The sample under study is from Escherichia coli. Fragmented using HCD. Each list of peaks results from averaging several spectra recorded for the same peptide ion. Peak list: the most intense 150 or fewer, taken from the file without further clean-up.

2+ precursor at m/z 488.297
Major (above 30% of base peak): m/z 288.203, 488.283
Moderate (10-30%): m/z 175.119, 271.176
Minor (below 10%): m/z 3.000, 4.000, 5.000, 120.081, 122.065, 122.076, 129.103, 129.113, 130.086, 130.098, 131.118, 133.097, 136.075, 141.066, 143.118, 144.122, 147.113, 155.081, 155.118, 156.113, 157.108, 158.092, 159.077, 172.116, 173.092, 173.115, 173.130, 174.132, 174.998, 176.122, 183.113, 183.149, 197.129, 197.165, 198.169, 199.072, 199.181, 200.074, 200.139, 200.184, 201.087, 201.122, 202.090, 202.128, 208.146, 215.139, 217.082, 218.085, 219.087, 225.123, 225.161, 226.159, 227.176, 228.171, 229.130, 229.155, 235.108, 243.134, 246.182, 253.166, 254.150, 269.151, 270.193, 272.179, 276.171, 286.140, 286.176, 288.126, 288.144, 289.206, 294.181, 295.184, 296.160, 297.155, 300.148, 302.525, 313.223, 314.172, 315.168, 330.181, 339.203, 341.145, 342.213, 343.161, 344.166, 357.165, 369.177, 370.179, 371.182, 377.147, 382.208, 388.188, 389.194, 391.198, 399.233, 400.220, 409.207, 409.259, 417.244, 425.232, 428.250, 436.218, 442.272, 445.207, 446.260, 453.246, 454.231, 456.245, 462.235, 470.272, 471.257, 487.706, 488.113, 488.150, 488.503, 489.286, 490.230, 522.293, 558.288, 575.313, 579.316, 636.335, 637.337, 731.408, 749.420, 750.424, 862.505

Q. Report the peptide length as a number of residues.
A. Peptide length = 9 residues.

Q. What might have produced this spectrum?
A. LLIGGIDFK (99%)

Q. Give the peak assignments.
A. 199.181 = a2 | 636.335 = y6 | 749.420 = y7 | 294.181 = y2 | 227.176 = b2 | 409.207 = y3 | 129.103 = y1-H2O | 147.113 = y1 | 750.424 = y7 M+1 | 637.337 = y6 M+1 | 120.081 = imm F | 579.316 = y5 | 200.184 = a2 M+1 | 276.171 = y2-H2O | 130.086 = y1-NH3 | 295.184 = y2 M+1 | 862.505 = y8 | 731.408 = y7-H2O | 391.198 = y3-H2O | 522.293 = y4

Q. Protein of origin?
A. Large-conductance mechanosensitive channel (mscL, P0A742), residues 47 to 55.